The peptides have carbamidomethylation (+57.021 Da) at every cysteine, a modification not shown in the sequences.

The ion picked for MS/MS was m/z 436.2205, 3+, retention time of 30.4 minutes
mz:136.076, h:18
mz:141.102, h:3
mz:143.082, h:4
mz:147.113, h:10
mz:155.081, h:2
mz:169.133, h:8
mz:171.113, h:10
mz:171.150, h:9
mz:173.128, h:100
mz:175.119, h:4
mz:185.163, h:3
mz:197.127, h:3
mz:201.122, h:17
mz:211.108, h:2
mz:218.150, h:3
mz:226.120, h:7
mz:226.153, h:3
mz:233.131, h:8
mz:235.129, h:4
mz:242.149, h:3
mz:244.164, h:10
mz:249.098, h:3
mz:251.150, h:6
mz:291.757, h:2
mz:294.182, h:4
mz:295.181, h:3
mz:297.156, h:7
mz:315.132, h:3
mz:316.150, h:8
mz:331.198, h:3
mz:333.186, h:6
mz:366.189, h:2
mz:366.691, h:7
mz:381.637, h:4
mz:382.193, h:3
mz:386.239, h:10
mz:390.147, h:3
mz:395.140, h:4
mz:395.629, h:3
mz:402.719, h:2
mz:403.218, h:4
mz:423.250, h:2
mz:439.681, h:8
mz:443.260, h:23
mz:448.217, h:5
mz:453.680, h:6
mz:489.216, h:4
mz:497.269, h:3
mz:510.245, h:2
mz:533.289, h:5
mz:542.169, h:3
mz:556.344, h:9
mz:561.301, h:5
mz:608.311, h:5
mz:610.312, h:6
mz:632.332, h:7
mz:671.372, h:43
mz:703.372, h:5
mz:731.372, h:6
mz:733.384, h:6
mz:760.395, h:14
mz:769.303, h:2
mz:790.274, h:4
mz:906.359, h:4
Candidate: IHMQYTTTSPK
Probability: 90%
Mods: none
Formula: C57H91N15O18S
Calculated mass: 1305.6387 Da
Precursor error: +0.7 ppm
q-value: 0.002
Protein match: Ferredoxin--NADP reductase 2 (Rmet_2452, Q1LKJ7)
Organism: Cupriavidus metallidurans
Observed mass: 1305.640 Da
Stretches of unproven order: I1-H2, Y5-T6
Fragment matches: Y immonium (136.08), y1+ (147.11), y2-H2O+ (226.15), y2+ (244.16), b2+ (251.15), y3+ (331.20), b3+ (382.19), b4+ (510.25), y5+ (533.29)
Looks chimeric with: TVDIGPAAK, 2+, precursor 436.25. Ions: b2+ (201.12), y2+ (218.15), b3+ (316.15), y4+ (386.24), y5+ (443.26), y6+ (556.34), y7+ (671.37)

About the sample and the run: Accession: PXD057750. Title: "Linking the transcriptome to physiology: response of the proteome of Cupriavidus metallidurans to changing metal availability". The sample comes from Cupriavidus metallidurans CH34. The sample: medium: Tris-buffered mineral salt medium with sodium gluconate. The enzyme used for digestion was trypsin. Fragmentation was carried out by HCD, with Orbitrap Exploris 480 as the instrument.